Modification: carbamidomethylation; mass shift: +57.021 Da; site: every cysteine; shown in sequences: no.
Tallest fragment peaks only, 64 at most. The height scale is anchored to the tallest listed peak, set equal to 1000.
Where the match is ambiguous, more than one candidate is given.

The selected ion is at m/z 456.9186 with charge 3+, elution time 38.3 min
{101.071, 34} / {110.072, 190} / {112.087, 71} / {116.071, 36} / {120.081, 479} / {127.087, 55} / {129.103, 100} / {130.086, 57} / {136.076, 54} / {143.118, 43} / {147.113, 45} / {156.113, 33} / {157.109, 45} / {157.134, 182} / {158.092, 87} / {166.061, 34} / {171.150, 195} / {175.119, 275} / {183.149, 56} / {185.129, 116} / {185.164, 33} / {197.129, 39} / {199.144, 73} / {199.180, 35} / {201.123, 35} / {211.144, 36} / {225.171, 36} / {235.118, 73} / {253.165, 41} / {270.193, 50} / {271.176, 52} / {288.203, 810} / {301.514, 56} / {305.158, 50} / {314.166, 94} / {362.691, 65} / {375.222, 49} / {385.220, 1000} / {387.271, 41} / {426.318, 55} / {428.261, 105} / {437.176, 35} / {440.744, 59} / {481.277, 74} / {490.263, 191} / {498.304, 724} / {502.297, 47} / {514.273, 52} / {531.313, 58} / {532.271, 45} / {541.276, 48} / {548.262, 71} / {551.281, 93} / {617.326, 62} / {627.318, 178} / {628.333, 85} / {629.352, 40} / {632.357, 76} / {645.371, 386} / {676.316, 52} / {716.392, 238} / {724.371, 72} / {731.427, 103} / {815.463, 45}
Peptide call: RILDFPHSDLR
Match confidence: high, 99%
PTMs: none; Mass error: +2.2 ppm; Matched intensity: 66%; Bonds covered: 7 of 10; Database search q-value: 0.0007; Cleavage: one end was not made by the enzyme; Residues whose order the peaks leave open: R1-I2, L3-D4, S8-D9
Fragment ions: immonium H = 110.072 | immonium R-NH3 = 112.087 | immonium F = 120.081 | b2-NH3++ = 127.087 | y1-H2O = 157.109 | y1-NH3 = 158.092 | y1 = 175.119 | int. PH = 235.118 | b2-NH3 = 253.165 | b2 = 270.193 | y2-NH3 = 271.176 | y2 = 288.203 | y5-H2O++ = 305.158 | y5++ = 314.166 | y6++ = 362.691 | y3-H2O = 385.220 | int. PHSD = 437.176 | b4-NH3 = 481.277 | y4 = 490.263 | b4 = 498.304 | b9-H2O++ = 532.271 | b9++ = 541.276 | y5 = 627.318 | b5 = 645.371 | y6 = 724.371

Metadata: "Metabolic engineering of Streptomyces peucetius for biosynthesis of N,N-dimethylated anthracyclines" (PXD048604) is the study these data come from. Derived from Streptomyces peucetius subsp. caesius. The sample was digested using trypsin. Tandem mass spectra were obtained on Q Exactive HF by means of HCD fragmentation.